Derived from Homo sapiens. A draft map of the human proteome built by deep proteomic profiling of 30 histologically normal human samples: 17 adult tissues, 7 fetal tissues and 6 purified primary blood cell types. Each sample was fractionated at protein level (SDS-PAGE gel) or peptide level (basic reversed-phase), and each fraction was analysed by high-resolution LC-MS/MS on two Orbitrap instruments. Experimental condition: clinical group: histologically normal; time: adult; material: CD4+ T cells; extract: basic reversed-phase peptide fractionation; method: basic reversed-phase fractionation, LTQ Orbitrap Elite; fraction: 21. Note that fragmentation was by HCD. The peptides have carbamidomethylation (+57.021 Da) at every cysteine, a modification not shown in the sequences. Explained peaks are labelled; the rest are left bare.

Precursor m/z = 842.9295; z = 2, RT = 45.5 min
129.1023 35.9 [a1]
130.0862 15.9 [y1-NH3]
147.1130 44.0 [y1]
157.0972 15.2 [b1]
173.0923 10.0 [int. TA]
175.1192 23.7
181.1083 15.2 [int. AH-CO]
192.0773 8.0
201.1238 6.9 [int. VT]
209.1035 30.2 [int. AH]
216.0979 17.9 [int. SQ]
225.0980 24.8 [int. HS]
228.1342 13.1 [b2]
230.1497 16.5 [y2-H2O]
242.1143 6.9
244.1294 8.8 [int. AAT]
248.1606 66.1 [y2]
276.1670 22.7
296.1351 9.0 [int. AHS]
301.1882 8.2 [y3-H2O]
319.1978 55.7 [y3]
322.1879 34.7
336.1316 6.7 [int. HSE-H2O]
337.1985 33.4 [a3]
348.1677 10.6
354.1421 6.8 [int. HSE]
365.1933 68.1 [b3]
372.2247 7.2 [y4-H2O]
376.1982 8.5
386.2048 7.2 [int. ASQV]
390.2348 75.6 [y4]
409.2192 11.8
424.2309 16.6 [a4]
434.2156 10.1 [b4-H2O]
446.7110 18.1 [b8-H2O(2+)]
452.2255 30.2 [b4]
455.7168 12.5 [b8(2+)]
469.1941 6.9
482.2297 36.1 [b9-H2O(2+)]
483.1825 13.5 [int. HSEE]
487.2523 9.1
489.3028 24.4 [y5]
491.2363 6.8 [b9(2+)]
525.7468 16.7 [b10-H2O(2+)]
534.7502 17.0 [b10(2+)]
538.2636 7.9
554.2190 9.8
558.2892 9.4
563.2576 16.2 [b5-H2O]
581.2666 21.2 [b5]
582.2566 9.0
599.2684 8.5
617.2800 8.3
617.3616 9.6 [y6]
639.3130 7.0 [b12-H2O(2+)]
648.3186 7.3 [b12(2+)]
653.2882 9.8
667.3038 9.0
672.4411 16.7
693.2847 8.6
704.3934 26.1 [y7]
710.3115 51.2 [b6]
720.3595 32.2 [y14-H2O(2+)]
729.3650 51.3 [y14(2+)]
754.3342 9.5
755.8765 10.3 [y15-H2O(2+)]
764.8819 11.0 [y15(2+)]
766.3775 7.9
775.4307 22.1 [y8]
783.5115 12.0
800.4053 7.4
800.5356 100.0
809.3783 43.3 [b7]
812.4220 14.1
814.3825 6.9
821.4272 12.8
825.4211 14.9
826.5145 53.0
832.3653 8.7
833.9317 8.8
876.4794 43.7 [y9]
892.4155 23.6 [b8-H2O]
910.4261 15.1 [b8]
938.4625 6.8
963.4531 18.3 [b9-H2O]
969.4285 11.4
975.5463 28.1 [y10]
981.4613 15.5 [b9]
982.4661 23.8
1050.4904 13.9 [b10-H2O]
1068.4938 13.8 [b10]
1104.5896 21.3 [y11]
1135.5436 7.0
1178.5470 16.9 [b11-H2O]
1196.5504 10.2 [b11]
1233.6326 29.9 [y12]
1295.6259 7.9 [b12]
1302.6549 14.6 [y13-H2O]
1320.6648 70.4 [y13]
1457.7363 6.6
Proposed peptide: [Carbamyl]-LAHSEEVTASQVAATK, probability 0.99
Mods: carbamylation on the N-terminus
Calculated monoisotopic mass: 1683.8428 Da
Share of listed intensity explained: 72%
Cleavages seen: 15 of 15
Source protein: Plectin (PLEC, Q15149)
Position in protein: 2746-2761
Organism: Homo sapiens
Observed mass: 1683.844 Da
Stretches of unproven order: none